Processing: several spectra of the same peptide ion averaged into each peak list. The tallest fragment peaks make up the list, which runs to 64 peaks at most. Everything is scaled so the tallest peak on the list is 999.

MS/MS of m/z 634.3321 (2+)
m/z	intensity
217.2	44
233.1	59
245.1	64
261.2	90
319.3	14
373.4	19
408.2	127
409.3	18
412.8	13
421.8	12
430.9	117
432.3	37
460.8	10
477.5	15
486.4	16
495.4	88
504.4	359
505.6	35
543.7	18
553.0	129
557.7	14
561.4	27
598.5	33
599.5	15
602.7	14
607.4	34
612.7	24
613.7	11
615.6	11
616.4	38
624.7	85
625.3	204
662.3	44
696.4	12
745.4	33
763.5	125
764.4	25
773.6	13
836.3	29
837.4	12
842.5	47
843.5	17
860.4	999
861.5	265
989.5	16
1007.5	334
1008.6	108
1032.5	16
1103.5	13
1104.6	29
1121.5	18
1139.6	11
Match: YPFPTTELTAK (very high)
Modified residues: none
Elemental formula: C60H90N12O18
Protein's organism: Schizosaccharomyces pombe
Residues whose order the peaks leave open: L8-K11
Identified fragments: y4 = 432.3, y5 = 561.4, y6 = 662.3, y7 = 763.5, y8 = 860.4, y8^2 = 430.9, y9 = 1007.5, y9^2 = 504.4, y10 = 1104.6, y10^2 = 553.0, b2 = 261.2, b3 = 408.2, b7 = 836.3, y7-H2O = 745.4, y8-H2O = 842.5, y9-H2O^2 = 495.4, a2 = 233.1, precursor-H2O^2 = 625.3, b3+i = 409.3, y7+i = 764.4, b7+i = 837.4, y8+i = 861.5, y9+i = 1008.6

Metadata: Taxon: Schizosaccharomyces pombe. Fragmentation by CID. MS2 resolution: low (0.5 m/z tolerance).